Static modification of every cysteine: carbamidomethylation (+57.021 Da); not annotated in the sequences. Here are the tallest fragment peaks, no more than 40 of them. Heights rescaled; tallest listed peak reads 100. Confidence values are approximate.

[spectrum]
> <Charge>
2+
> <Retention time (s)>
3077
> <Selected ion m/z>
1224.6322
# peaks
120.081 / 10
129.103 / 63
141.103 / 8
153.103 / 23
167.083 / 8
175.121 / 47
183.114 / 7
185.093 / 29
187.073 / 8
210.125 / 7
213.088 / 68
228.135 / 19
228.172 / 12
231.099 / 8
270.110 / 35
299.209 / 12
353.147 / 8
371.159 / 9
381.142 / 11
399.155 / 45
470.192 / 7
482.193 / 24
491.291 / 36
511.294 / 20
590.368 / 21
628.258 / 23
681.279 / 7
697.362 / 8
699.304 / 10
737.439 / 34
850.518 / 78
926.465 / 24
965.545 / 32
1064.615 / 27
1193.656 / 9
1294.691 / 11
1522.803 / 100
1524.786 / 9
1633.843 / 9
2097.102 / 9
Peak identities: y1 +R (175.12), y4 +STK (491.29), y5 +V (590.37), y6 +F (737.44), y7 +L (850.52), y8 +D (965.55), y9 +V (1064.62), y10 +E (1193.66), y11 +T (1294.69), y13 +PM (1522.80), b2 +VK (228.17), b3 +A (299.21), b5 +PD (511.29), b7 +GE (697.36), b9 +TQ (926.47), y14-NH3 (1633.84), PD-CO internal (185.09), GE internal (187.07), PD internal (213.09), ET internal (231.10), PDG internal (270.11), PDGE internal (399.16), PDGETQ internal (628.26), imm(F) (120.08)
Putative peptide: VKAPDGETQPMTEVDLFVSTKR (0.98)
Modified residues: none; Elemental formula: C106H174N28O36S; Calculated mass: 2447.2366 Da; Error: +5.4 ppm; Observed mass: 2447.250 Da

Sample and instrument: The sample is from Homo sapiens. Peptides were produced with trypsin as the protease. Fragmentation: HCD.